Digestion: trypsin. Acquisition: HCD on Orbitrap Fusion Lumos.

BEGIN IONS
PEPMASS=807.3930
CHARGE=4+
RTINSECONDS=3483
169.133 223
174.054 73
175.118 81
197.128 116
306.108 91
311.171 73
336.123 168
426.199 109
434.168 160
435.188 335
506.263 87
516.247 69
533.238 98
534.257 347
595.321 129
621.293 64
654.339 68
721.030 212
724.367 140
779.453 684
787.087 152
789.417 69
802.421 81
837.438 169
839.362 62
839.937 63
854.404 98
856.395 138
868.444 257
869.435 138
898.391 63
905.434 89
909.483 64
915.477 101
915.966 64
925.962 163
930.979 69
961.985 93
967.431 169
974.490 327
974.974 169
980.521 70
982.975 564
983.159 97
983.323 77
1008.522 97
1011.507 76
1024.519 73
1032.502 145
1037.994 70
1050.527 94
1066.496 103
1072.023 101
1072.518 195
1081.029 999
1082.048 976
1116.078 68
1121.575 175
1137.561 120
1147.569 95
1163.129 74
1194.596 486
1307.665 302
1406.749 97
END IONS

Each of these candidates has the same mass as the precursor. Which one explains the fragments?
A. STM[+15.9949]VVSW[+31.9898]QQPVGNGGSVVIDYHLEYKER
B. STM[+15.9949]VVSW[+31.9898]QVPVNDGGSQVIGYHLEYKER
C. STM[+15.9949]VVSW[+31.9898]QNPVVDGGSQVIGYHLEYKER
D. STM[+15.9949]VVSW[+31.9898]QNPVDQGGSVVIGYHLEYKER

Final answer: B, STM[+15.9949]VVSW[+31.9898]QVPVNDGGSQVIGYHLEYKER.

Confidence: probable, 90%
Matched peaks: 1081.029: y19++, 982.975: y17++, 1194.596: y9+, 534.257: b5+, 435.188: b4+, 974.490: y7+, 1307.665: y10+, 868.444: y15++, 169.133: VP-CO internal, 721.030: y19+++, 1072.518: y19-NH3++, 1121.575: y20-H2O++, 837.438: y6+, 967.431: b8+, 336.123: b3+, 925.962: y16++, 434.168: SW[+31.9898]Q internal, 1032.502: y18++, 724.367: y5+, 869.435: y22+++, 595.321: y4+, 1137.561: y8+, 197.128: VP internal, 426.199: PVND internal, 1066.496: b9+, 1072.023: y19-H2O++, 533.238: VSW[+31.9898]Q internal, 1406.749: y11+, 306.108: SW[+31.9898] internal, 506.263: a5+, 175.118: y1+, 802.421: y13-H2O++, 311.171: PVN internal, 516.247: b5-H2O+, 654.339: y10++, 621.293: b6+, 839.937: y14++, 839.362: b7+